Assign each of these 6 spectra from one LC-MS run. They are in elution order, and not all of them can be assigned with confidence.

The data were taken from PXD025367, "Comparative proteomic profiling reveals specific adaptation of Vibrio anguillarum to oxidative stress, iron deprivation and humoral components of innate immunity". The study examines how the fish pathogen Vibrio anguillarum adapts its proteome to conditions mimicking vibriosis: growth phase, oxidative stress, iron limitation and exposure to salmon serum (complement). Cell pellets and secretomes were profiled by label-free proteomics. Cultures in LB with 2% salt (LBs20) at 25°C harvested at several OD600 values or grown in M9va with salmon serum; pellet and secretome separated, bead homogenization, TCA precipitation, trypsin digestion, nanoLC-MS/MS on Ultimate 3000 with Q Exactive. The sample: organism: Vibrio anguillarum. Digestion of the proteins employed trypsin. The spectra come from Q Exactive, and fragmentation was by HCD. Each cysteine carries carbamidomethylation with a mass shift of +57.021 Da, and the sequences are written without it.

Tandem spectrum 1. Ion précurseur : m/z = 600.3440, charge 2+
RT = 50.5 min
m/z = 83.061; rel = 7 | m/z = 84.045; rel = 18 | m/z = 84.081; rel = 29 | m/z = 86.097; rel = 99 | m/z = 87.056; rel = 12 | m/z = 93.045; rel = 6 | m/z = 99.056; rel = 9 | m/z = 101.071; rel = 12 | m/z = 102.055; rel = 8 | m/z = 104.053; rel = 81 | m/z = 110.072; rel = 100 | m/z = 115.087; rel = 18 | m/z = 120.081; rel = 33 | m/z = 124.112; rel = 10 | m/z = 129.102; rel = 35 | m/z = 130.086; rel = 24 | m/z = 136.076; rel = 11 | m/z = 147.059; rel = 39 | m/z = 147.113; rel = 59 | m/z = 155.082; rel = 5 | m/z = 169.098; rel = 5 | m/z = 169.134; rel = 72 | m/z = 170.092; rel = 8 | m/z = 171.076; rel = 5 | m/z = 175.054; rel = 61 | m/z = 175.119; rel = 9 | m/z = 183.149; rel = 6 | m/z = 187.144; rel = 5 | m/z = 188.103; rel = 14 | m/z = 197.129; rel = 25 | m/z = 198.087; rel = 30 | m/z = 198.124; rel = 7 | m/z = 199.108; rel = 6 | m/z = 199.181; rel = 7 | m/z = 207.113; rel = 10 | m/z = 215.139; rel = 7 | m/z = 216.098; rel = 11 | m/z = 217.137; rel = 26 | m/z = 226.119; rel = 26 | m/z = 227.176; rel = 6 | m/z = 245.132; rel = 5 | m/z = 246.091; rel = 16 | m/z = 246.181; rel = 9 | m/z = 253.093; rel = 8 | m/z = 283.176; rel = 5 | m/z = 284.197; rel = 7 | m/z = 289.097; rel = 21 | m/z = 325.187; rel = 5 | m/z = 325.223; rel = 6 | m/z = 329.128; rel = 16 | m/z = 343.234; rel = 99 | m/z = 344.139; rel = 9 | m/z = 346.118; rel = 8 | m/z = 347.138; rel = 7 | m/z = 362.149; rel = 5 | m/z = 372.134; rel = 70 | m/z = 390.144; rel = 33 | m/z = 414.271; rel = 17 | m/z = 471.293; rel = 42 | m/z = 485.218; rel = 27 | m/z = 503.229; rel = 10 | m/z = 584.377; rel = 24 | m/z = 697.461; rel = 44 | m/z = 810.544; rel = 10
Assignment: [+43.0058]-MNTILLGAPVK (90%)
Modified residues: carbamylation on the N-terminus | Monoisotopic mass: 1198.6744 Da | Explained intensity: 74% | Bond coverage: 10 of 10
Assignments:
* 147.113 = y1
* 246.181 = y2
* 343.234 = y3
* 414.271 = y4
* 471.293 = y5
* 584.377 = y6
* 697.461 = y7
* 810.544 = y8
* 175.054 = b1
* 289.097 = b2
* 390.144 = b3
* 503.229 = b4
* 129.102 = y1-18
* 130.086 = y1-17
* 325.223 = y3-18
* 372.134 = b3-18
* 485.218 = b4-18
* 147.059 = a1
* 362.149 = a3
* 169.098 = int(AP)
* 169.134 = int(PV-28)
* 187.144 = int(TI-28)
* 188.103 = int(NT-28)
* 197.129 = int(PV)
* 198.087 = int(NT-18)
* 199.181 = int(IL-28)
* 215.139 = int(TI)
* 216.098 = int(NT)
* 226.119 = int(GAP)
* 227.176 = int(IL)
* 284.197 = int(LLG)
* 325.187 = int(GAPV)
* 84.081 = imm. K-17
* 86.097 = imm. L/I
* 87.056 = imm. N
* 104.053 = imm. M

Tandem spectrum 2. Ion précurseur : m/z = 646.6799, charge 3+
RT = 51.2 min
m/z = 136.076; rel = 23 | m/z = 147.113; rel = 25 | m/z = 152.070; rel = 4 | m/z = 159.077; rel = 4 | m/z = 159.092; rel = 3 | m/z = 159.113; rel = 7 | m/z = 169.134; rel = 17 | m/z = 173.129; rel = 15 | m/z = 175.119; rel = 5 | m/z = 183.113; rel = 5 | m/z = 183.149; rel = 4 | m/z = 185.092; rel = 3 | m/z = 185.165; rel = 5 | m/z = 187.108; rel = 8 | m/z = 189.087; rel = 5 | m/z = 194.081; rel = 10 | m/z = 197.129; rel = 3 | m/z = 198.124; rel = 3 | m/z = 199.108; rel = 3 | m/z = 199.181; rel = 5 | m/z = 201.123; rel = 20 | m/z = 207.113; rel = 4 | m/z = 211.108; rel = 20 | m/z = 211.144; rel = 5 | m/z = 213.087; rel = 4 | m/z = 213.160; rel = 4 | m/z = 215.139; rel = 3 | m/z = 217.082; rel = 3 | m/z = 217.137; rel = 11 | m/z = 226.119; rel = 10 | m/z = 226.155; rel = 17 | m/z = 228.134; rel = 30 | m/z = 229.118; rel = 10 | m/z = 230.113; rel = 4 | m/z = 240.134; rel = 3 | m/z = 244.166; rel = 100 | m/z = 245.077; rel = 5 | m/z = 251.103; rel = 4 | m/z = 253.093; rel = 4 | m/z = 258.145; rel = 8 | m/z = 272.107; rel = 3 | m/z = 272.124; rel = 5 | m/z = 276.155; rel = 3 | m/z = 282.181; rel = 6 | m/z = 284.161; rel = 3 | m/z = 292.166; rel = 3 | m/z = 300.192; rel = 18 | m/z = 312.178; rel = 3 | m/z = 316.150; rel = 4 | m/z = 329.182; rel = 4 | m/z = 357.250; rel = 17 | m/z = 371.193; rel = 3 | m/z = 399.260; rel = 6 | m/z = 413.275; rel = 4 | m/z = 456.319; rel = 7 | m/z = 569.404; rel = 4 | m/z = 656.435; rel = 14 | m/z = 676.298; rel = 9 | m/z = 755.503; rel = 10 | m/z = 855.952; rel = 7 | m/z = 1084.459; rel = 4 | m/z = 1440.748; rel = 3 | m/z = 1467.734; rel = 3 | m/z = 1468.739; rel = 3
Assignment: VQTSIDEMTGVVSIVLPK plus a sodium ion in place of a proton (+21.982 Da), site not determined (90%)
Assignments:
* 147.113 = y1
* 244.166 = y2
* 357.250 = y3
* 456.319 = y4
* 569.404 = y5
* 656.435 = y6
* 755.503 = y7
* 855.952 = y16^2+
* 228.134 = b2
* 329.182 = b3
* 1084.459 = b10
* 226.155 = y2-18
* 211.108 = b2-17
* 159.077 = int(TG)
* 159.113 = int(VS-28)
* 173.129 = int(SI-28)
* 183.113 = int(SI-18)
* 183.149 = int(LP-28)
* 185.165 = int(IV-28)
* 187.108 = int(VS)
* 189.087 = int(TS)
* 201.123 = int(SI)
* 211.144 = int(LP)
* 213.160 = int(IV)
* 230.113 = int(QT)
* 240.134 = int(TGV-18)
* 251.103 = int(ID[+21.9819])
* 258.145 = int(TGV)
* 282.181 = int(VSI-18)
* 300.192 = int(VSI)
* 399.260 = int(VVSI)
* 413.275 = int(SIVL)

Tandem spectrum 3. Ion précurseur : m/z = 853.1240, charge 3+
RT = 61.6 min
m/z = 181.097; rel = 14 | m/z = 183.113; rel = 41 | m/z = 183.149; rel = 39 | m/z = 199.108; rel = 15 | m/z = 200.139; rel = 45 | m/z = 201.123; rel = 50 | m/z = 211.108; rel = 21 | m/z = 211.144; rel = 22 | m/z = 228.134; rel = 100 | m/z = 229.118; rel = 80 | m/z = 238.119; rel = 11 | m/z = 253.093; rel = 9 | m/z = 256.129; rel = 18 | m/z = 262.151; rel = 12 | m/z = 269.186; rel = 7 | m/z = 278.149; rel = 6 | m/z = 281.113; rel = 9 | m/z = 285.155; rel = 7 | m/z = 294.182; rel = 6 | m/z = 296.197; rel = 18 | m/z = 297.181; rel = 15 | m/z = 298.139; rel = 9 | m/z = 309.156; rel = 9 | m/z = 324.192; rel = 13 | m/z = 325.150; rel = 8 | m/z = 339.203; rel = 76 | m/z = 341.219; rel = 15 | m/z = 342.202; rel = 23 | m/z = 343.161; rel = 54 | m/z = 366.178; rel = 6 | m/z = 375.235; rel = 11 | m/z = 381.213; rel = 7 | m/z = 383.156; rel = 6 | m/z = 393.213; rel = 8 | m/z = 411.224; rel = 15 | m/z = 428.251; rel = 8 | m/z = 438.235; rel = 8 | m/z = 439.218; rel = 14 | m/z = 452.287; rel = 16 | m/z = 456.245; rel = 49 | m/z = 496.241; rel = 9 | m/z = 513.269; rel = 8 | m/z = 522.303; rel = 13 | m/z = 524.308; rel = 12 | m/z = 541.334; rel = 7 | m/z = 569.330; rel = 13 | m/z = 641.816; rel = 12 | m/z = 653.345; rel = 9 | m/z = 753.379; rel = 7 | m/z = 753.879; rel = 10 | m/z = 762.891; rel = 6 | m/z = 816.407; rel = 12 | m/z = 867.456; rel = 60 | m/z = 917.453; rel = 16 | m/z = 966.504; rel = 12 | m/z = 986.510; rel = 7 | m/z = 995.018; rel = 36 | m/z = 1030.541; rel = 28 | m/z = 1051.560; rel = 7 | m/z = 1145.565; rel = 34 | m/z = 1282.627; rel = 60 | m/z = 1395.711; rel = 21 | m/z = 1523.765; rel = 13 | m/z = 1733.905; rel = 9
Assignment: INLN[+0.9840]LGPTPIQIHDLTYMFLSR (75%) / IN[+0.9840]LNLGPTPIQIHDLTYMFLSR (20%)
Assignments for the leading candidate:
* 262.151 = y2
* 375.235 = y3
* 522.303 = y4
* 653.345 = y5
* 816.407 = y6
* 917.453 = y7
* 1030.541 = y8
* 1145.565 = y9
* 1282.627 = y10
* 641.816 = y10^2+
* 1395.711 = y11
* 1523.765 = y12
* 1733.905 = y14
* 867.456 = y14^2+
* 966.504 = y16^2+
* 995.018 = y17^2+
* 1051.560 = y18^2+
* 228.134 = b2
* 341.219 = b3
* 456.245 = b4
* 569.330 = b5
* 753.379 = y12-18^2+
* 753.879 = y12-17^2+
* 986.510 = y17-17^2+
* 211.108 = b2-17
* 324.192 = b3-17
* 438.235 = b4-18
* 439.218 = b4-17
* 200.139 = a2
* 428.251 = a4
* 541.334 = a5
* 181.097 = int(PT-18)
* 183.113 = int(LS-18)
* 183.149 = int(PI-28)
* 199.108 = int(PT)
* 201.123 = int(LS)
* 211.144 = int(PI)
* 229.118 = int(LN[+0.9840])
* 238.119 = int(GPT-18)
* 253.093 = int(HD)
* 256.129 = int(GPT)
* 339.203 = int(PIQ)
* 342.202 = int(LN[+0.9840]L)
* 343.161 = int(NLN[+0.9840])
* 366.178 = int(IHD)
* 452.287 = int(PIQI)

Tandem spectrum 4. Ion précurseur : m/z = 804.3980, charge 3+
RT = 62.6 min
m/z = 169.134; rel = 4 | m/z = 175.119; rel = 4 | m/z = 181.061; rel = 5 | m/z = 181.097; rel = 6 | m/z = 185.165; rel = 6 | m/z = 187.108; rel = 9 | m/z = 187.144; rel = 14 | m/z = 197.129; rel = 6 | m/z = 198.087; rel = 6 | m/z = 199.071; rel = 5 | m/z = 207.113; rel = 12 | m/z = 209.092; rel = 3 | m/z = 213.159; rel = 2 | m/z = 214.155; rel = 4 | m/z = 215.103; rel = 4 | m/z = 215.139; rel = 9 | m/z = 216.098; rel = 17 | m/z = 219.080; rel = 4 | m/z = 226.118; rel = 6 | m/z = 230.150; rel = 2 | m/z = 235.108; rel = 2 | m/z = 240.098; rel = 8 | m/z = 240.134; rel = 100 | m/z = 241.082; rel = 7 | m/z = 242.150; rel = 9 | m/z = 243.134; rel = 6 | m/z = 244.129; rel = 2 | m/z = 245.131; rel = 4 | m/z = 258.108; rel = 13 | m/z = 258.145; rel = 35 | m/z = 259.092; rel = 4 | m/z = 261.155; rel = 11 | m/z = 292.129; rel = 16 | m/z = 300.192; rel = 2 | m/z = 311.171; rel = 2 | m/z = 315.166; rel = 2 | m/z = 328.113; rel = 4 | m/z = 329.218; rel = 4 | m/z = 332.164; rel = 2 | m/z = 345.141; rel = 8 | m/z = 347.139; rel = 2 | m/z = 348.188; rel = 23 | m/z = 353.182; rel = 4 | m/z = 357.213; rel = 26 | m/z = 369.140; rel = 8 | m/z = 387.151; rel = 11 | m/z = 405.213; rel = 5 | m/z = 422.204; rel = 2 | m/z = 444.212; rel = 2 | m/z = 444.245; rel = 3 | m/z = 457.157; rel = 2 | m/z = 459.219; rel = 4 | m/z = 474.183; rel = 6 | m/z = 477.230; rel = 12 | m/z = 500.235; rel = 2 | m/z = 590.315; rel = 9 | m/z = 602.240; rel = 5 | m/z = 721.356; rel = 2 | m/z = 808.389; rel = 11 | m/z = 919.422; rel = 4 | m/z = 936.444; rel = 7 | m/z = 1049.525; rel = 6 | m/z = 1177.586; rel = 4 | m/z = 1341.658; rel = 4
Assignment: [+43.0058]-TIVSQEEQIYQLQSMLESNK (90%)
Modified residues: carbamylation on the N-terminus | Monoisotopic mass: 2410.1686 Da | Explained intensity: 82% | Bond coverage: 12 of 19
Assignments:
* 261.155 = y2
* 348.188 = y3
* 477.230 = y4
* 590.315 = y5
* 721.356 = y6
* 808.389 = y7
* 936.444 = y8
* 1049.525 = y9
* 1177.586 = y10
* 258.145 = b2
* 357.213 = b3
* 444.245 = b4
* 244.129 = y2-17
* 459.219 = y4-18
* 919.422 = y8-17
* 240.134 = b2-18
* 230.150 = a2
* 329.218 = a3
* 185.165 = int(IV-28)
* 187.108 = int(VS)
* 198.087 = int(SQ-18)
* 213.159 = int(IV)
* 214.155 = int(QI-28)
* 215.139 = int(LE-28)
* 216.098 = int(SQ)
* 219.080 = int(SM)
* 240.098 = int(QE-18)
* 241.082 = int(EE-18)
* 242.150 = int(QI)
* 243.134 = int(LE)
* 245.131 = int(ML)
* 258.108 = int(QE)
* 259.092 = int(EE)
* 292.129 = int(YQ)
* 300.192 = int(IVS)
* 315.166 = int(VSQ)
* 332.164 = int(SML)
* 345.141 = int(SQE)
* 347.139 = int(QSM)
* 369.140 = int(QEE-18)
* 387.151 = int(QEE)
* 405.213 = int(QIY)
* 444.212 = int(VSQE)
* 474.183 = int(SQEE)
* 500.235 = int(EEQI)

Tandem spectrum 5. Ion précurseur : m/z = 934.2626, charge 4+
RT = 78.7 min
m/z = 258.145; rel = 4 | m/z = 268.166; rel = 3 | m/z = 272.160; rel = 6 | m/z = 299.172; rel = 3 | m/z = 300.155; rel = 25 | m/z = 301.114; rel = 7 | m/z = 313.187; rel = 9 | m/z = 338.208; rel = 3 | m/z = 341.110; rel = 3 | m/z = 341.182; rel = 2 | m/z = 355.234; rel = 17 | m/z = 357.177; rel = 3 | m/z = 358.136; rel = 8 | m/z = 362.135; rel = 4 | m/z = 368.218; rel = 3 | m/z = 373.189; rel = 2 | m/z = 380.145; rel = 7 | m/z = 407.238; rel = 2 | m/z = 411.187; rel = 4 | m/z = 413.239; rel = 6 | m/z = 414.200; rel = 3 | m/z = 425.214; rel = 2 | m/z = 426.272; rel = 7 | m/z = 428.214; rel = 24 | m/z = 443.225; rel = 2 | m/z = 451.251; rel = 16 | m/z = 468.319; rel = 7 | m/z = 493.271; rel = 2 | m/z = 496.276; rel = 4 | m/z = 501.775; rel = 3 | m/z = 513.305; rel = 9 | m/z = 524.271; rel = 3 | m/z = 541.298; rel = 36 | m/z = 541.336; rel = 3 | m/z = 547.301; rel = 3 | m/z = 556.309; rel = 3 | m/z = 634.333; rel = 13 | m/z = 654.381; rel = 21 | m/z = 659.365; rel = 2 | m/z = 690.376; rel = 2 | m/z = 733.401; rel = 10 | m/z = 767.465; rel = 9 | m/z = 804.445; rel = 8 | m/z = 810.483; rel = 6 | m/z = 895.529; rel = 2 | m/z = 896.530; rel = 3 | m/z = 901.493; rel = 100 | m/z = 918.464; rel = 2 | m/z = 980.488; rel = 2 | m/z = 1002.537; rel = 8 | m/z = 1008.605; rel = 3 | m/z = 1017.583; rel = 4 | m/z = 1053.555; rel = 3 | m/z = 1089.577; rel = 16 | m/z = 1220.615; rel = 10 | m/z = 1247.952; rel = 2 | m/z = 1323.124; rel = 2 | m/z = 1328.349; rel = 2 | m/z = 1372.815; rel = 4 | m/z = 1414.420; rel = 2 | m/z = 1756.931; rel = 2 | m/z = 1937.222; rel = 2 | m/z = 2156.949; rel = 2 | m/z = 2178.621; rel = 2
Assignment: DAIQLIIQIAAANGIGHLVIGQDGIM[+15.9949]STPAVSCVIR isolated at M+3 (70%) / DAIQLIIQIAAANGIGH[+15.9949]LVIGQDGIMSTPAVSCVIR isolated at M+3 (10%) / DAIQLIIQIAAAN[+0.9840]GIGHLVIGQDGIM[+15.9949]STPAVSCVIR isolated at M+2 (10%)
Assignments for the leading candidate:
* 547.301 = y4
* 634.333 = y5
* 733.401 = y6
* 804.445 = y7
* 901.493 = y8
* 451.251 = y8^2+
* 1002.537 = y9
* 501.775 = y9^2+
* 1089.577 = y10
* 300.155 = b3
* 428.214 = b4
* 541.298 = b5
* 654.381 = b6
* 767.465 = b7
* 895.529 = b8
* 1008.605 = b9
* 411.187 = b4-17
* 524.271 = b5-17
* 272.160 = a3
* 513.305 = a5
* 258.145 = int(AVS)
* 268.166 = int(PAV)
* 299.172 = int(IGQ)
* 301.114 = int(GQD)
* 313.187 = int(AIQ)
* 355.234 = int(IQL)
* 357.177 = int(STPA)
* 358.136 = int(GQDG)
* 373.189 = int(CVI)
* 407.238 = int(GHLV)
* 414.200 = int(IGQD)
* 426.272 = int(AIQL)
* 468.319 = int(IQLI)
* 896.530 = b8 isotope

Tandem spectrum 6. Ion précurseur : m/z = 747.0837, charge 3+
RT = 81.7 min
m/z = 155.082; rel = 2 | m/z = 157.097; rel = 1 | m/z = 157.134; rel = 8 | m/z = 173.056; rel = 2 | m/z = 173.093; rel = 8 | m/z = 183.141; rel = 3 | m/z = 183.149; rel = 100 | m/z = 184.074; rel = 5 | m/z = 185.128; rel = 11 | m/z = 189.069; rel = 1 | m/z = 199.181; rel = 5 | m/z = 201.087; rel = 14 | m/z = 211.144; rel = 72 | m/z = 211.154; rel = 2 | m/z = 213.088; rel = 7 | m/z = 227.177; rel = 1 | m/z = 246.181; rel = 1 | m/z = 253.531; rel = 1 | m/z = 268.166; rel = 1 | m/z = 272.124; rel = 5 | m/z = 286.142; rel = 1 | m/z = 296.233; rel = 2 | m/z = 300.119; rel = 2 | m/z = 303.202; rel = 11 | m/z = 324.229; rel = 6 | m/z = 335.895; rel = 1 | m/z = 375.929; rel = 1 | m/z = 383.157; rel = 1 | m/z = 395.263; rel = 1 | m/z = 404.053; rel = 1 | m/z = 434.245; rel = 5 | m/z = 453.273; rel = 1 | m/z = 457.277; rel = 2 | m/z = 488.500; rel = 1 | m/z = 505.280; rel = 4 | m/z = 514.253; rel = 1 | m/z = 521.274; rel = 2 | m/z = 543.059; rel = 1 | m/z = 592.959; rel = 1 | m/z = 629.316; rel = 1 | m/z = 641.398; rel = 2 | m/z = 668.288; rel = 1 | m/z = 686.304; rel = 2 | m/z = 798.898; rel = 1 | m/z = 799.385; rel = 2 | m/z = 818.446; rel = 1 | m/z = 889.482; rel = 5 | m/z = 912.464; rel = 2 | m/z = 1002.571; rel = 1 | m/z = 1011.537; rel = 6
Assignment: LPDSTLGDLVP[+15.9949]LIAEALAMGVK (55%)
Assignments:
* 246.181 = y2
* 303.202 = y3
* 434.245 = y4
* 505.280 = y5
* 818.446 = y8
* 889.482 = y9
* 1002.571 = y10
* 211.144 = b2
* 514.253 = b5
* 799.385 = b8
* 912.464 = b9
* 1011.537 = b10
* 183.149 = a2
* 157.097 = int(GV)
* 157.134 = int(IA-28)
* 173.056 = int(GD)
* 173.093 = int(AE-28)
* 185.128 = int(IA)
* 189.069 = int(MG)
* 199.181 = int(LI-28)
* 201.087 = int(AE)
* 213.088 = int(PD)
* 227.177 = int(LI)
* 272.124 = int(AEA)
* 286.142 = int(LGD)
* 300.119 = int(PDS)